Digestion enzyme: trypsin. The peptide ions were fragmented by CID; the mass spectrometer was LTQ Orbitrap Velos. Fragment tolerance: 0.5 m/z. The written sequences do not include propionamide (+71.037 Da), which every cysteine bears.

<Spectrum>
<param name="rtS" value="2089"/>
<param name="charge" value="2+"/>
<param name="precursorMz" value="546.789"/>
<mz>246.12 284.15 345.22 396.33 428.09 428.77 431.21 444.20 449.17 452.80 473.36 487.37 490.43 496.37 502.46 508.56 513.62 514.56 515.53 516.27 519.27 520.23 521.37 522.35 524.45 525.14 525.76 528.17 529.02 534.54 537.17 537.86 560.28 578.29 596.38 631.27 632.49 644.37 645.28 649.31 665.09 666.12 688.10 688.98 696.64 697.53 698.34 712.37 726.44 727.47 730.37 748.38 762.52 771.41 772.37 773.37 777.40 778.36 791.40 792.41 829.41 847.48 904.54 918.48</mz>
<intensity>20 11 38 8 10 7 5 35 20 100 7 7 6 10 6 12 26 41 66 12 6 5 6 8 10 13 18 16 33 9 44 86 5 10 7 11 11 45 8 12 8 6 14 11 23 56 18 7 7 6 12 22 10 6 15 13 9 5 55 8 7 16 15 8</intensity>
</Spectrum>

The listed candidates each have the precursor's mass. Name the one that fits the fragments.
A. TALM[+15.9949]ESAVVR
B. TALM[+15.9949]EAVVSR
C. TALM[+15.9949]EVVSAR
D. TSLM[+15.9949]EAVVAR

Answer: D
The matched b and y ions number 4 for A, 2 for B, 4 for C and 16 for D.

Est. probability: 99%
Peaks accounted for:
- 246.12: y2+
- 284.15: b3-H2O+
- 345.22: y3+
- 396.33: y7++
- 431.21: b4-H2O+
- 444.20: y4+
- 449.17: b4+
- 452.80: y8++
- 496.37: y9++
- 537.86: parent-H2O++
- 560.28: b5-H2O+
- 578.29: b5+
- 631.27: b6-H2O+
- 644.37: y6+
- 645.28: y6+ 13C
- 649.31: b6+
- 730.37: b7-H2O+
- 748.38: b7+
- 791.40: y7+
- 792.41: y7+ 13C
- 829.41: b8-H2O+
- 847.48: b8+
- 904.54: y8+
- 918.48: b9+